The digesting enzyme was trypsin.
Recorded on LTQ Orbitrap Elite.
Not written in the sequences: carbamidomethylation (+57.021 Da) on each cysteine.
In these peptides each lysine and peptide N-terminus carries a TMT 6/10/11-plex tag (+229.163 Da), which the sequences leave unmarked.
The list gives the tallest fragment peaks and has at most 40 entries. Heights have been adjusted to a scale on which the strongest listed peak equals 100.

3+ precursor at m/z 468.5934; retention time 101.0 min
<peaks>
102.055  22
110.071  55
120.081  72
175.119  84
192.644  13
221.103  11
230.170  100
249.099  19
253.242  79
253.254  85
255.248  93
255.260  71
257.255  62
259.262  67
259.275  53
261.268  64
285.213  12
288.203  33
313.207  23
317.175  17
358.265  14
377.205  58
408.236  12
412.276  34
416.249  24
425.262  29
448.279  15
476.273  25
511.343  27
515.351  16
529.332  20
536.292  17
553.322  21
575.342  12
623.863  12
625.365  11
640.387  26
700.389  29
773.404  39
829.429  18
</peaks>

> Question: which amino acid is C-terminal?
Arginine, i.e. R.

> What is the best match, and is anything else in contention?
M[+15.9949]VVEFQHLR, probability 0.99

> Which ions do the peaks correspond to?
175.119 y1 +R | 288.203 y2 +L | 425.262 y3 +H | 553.322 y4 +Q | 700.389 y5 +F | 829.429 y6 +E | 377.205 b1 +M[+15.9949] | 476.273 b2 +V | 575.342 b3 +V | 408.236 y3-NH3 | 536.292 y4-NH3 | 412.276 b2-CH4SO | 511.343 b3-CH4SO | 640.387 b4-CH4SO | 448.279 a2 | 102.055 imm(E) | 110.071 imm(H) | 120.081 imm(F) | 230.170 tag ion

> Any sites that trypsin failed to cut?
No.